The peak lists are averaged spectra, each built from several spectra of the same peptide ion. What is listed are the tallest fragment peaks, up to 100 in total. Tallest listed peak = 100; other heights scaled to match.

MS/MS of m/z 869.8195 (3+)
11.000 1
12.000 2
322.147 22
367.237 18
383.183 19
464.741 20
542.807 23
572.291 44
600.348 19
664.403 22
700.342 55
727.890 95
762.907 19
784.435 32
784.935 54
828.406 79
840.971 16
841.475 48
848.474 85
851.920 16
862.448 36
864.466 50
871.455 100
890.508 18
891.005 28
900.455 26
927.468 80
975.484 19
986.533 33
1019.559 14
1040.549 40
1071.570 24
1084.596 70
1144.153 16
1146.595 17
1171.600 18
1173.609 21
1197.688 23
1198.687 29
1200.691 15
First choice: RPIPSIYSAVLQELLVQQHLM[+15.9949]R
Estimated confidence: 99%
Also possible: none
Monoisotopic mass: 2606.4367 Da
Intensity explained: 61%
Bonds covered: 11 of 21
Order taken from the database: R1-I3, P4-I6, Y7-V10, Q12-E13, H19-L20, M21-R22
Ions assigned: 322.147 (y2) | 367.237 (b3) | 542.807 (b10++) | 572.291 (y4) | 664.403 (b6) | 700.342 (y5) | 727.890 (b13++) | 784.435 (b14++) | 784.935 (b14++ isotope) | 828.406 (y6) | 840.971 (b15++) | 848.474 (precursor-CH4SO+++) | 890.508 (b16++) | 891.005 (b16++ isotope) | 927.468 (y7) | 1040.549 (y8) | 1084.596 (b10) | 1197.688 (b11) | 1198.687 (b11 isotope)

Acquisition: Source organism: Zea mays. Which fragmentation method? CID.